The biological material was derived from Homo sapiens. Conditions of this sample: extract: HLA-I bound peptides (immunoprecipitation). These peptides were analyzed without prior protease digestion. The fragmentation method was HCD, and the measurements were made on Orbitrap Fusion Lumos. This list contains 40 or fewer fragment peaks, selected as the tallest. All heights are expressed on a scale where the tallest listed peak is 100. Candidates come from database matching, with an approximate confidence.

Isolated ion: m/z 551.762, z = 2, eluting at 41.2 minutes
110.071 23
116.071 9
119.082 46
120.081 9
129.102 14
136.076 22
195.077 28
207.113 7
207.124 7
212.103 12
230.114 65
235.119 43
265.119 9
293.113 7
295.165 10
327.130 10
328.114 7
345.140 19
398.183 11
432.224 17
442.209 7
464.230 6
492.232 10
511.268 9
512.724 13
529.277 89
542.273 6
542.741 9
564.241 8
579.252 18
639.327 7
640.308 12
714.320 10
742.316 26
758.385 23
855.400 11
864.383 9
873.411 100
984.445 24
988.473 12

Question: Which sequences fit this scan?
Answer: TQDTQPHYI [0.99]

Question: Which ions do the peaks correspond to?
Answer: 295.17 = y2, 432.22 = y3, 529.28 = y4, 758.39 = y6, 873.41 = y7, 230.11 = b2, 345.14 = b3, 511.27 = y4-H2O, 640.31 = y5-NH3, 855.40 = y7-H2O, 984.45 = y8-NH3, 492.23 = y8-H2O^2, 212.10 = b2-H2O, 327.13 = b3-H2O, 328.11 = b3-NH3, 207.12 = int PH-CO, 235.12 = int PH, 398.18 = int PHY, 110.07 = immonium H, 136.08 = immonium Y

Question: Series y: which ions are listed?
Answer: y2, y3, y4, y6 and y7.

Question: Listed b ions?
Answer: b2 and b3.